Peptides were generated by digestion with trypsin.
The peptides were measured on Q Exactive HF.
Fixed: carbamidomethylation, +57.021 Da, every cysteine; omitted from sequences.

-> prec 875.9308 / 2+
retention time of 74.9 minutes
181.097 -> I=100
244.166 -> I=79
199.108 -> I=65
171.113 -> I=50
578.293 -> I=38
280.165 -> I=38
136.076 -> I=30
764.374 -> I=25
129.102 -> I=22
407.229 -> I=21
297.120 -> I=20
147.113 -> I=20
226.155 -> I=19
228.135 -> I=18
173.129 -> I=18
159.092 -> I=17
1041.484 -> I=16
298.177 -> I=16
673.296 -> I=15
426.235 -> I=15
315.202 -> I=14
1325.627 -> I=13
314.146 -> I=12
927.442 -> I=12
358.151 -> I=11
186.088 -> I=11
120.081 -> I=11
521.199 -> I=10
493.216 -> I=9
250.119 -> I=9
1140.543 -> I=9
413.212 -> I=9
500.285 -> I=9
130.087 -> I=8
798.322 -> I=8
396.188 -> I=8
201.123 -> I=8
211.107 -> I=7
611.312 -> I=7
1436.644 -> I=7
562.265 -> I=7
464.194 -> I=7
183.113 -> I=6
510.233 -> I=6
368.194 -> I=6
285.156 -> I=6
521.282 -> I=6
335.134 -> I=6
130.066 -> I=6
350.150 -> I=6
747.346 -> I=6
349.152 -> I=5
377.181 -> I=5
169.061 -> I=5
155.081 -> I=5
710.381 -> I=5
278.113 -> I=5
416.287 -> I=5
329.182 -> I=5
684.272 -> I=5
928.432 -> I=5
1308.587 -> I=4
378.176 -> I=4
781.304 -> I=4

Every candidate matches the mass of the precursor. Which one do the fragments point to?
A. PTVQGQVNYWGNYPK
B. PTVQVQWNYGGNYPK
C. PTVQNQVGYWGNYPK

Answer: A

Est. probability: 0.99
Peak identities:
129.102 → y1-H2O
130.087 → y1-NH3
136.076 → Y immonium
147.113 → y1
159.092 → W immonium
171.113 → a2
173.129 → int TV-CO
181.097 → b2-H2O
183.113 → int TV-H2O
186.088 → int QG
199.108 → b2
201.123 → int TV
226.155 → y2-H2O
228.135 → int VQ
244.166 → y2
250.119 → int NY-CO
278.113 → int NY
280.165 → b3-H2O
285.156 → int VQG
298.177 → b3
314.146 → int QGQ
329.182 → int TVQ
335.134 → int GNY
350.150 → int YW
358.151 → int WGN
377.181 → int VNY
407.229 → y3
413.212 → int VQGQ
426.235 → b4
464.194 → int NYW
562.265 → y9-NH3²⁺
578.293 → y5
611.312 → b6
710.381 → b7
747.346 → y6-NH3
764.374 → y6
927.442 → y7
1041.484 → y8
1140.543 → y9
1325.627 → y11